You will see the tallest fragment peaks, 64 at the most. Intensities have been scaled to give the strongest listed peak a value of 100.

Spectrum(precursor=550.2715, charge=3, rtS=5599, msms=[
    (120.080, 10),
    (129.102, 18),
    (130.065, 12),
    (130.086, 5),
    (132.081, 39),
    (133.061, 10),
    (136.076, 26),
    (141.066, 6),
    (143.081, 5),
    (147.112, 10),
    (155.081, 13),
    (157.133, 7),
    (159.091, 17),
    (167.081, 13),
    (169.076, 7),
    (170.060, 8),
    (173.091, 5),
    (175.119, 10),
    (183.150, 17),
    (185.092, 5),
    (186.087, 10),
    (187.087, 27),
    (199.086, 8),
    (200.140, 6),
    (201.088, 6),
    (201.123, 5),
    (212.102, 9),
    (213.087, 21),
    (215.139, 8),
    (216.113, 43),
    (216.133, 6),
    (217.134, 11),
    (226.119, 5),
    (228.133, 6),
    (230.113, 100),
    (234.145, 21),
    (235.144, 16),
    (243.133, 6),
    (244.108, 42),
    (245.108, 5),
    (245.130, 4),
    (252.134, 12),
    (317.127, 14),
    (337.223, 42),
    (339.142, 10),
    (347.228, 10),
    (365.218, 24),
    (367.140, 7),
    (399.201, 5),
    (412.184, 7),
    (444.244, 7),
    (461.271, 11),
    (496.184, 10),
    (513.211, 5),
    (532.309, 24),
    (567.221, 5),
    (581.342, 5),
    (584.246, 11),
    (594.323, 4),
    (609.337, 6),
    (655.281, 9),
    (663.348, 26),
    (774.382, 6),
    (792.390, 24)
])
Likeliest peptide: GWEAAASAIEMANLSK, 98%
Explained intensity: 45%
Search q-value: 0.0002
Species: Priestia megaterium
Matched peaks: y1 = 147.112; y2 = 234.145; y3 = 347.228; y4 = 461.271; y5 = 532.309; y6 = 663.348; y7 = 792.390; b2 = 244.108; y1-18 = 129.102; y1-17 = 130.086; y2-18 = 216.133; y4-17 = 444.244; y7-18 = 774.382; b7-18 = 655.281; a2 = 216.113; internal AAS-18 = 212.102; internal AAS = 230.113; internal MAN = 317.127; Imm-W = 159.091

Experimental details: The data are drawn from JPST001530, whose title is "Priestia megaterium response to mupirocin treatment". Sample species: Priestia megaterium NBRC 15308 = ATCC 14581. Recorded for this sample: strain: NBRC 15308 (ATCC 14581). Digestion: trypsin. Recorded on Q Exactive.